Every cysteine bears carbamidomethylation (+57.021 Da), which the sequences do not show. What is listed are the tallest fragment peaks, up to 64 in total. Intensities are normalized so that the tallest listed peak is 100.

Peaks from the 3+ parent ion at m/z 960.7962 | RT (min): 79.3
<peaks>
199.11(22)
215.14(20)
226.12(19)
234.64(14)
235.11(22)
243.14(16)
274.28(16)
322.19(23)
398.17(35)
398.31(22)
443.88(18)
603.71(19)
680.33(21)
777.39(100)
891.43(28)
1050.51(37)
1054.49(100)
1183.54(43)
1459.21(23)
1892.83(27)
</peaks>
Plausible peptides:
- YAYVMTELSNEVIALEYNPTAGEFR: 0.90
Modified residues: none
Chemical formula: C130H194N30O42S
Calculated monoisotopic mass: 2879.3688 Da
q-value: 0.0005
Observed mass: 2879.367 Da
Stretches of unproven order: Y1-A2, V4-L15, T20-G22, F24-R25
Peaks accounted for: y3^2 226.12, b2 235.11, y2 322.19, b3 398.17, y6 680.33, y7 777.39, y8 891.43, y9 1054.49, y10 1183.54

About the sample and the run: Conditions of this sample: organism: Bacillus sp. Digestion enzyme: trypsin.